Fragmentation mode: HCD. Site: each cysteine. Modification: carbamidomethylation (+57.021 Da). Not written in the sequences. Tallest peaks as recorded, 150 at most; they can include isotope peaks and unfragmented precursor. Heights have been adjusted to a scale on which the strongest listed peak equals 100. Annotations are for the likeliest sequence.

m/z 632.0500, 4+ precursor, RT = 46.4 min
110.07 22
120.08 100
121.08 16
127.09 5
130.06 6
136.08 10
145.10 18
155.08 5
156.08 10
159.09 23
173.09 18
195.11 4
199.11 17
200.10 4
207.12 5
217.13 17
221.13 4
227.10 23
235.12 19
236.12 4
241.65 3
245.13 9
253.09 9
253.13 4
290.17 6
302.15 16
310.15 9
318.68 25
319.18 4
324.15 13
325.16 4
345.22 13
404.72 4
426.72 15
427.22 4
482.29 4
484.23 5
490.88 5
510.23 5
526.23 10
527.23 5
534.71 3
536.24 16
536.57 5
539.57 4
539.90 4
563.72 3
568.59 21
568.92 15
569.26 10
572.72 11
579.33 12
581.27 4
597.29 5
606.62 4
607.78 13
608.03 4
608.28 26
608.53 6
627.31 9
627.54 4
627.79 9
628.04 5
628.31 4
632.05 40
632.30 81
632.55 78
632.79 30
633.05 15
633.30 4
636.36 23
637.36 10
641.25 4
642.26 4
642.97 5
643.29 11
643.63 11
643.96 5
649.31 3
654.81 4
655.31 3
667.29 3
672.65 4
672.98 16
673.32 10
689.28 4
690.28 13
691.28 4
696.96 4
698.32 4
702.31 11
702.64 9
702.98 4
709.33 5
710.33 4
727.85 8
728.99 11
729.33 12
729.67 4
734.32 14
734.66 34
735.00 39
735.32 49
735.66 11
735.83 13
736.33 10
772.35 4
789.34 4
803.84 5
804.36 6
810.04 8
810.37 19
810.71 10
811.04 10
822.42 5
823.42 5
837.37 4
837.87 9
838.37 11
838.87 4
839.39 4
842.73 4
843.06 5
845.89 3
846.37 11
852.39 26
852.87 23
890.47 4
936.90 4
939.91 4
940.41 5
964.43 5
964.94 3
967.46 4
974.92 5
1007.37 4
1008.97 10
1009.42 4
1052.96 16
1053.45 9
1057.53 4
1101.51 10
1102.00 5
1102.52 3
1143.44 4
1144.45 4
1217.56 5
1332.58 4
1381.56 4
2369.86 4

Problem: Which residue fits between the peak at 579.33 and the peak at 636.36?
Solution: The gap comes to 57.03. The residue that fits is glycine (G), residue mass 57.02.

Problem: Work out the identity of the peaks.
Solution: 345.22: y3 +GLR, 482.29: y4 +H, 241.65: y4²⁺, 579.33: y5 +P, 290.17: y5²⁺, 636.36: y6 +G, 318.68: y6²⁺, 426.72: y8²⁺ +SE, 967.46: y9 +D, 484.23: y9²⁺, 1217.56: y11 +SY, 1332.58: y12 +D, 803.84: y14²⁺ +HH, 536.24: y14³⁺, 852.39: y15²⁺ +P, 568.59: y15³⁺, 672.65: y18³⁺ +AQL, 1101.51: y19²⁺ +W, 810.04: y21³⁺ +PE, 607.78: y21⁴⁺, 195.11: b2 +PP, 324.15: b3 +E, 510.23: b4 +W, 581.27: b5 +A, 709.33: b6 +Q, 822.42: b7 +L, 597.29: b10²⁺ +PHH, 654.81: b11²⁺ +D, 698.32: b12²⁺ +S, 837.37: b14²⁺ +YD, 964.43: y17-NH3²⁺, 936.90: b16-NH3²⁺, 627.54: precursor-H2O⁴⁺, 627.79: precursor-NH3⁴⁺, 632.05: precursor⁴⁺, 110.07: imm H, 136.08: imm Y, 159.09: imm W, 319.18: y6²⁺ iso1, 325.16: b3 iso1, 427.22: y8²⁺ iso1, 536.57: y14³⁺ iso1, 568.92: y15³⁺ iso1, 569.26: y15³⁺ iso2, 608.03: y21⁴⁺ iso1, 628.04: precursor-NH3⁴⁺ iso1, 632.30: precursor⁴⁺ iso1, 632.55: precursor⁴⁺ iso2, 632.79: precursor⁴⁺ iso3, 637.36: y6 iso1, 655.31: b11²⁺ iso1, 823.42: b7 iso1, 964.94: y17-NH3²⁺ iso1, 1102.00: y19²⁺ iso1

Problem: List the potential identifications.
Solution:
- PPEWAQLPHHDSYDSEGPHGLR [highly likely]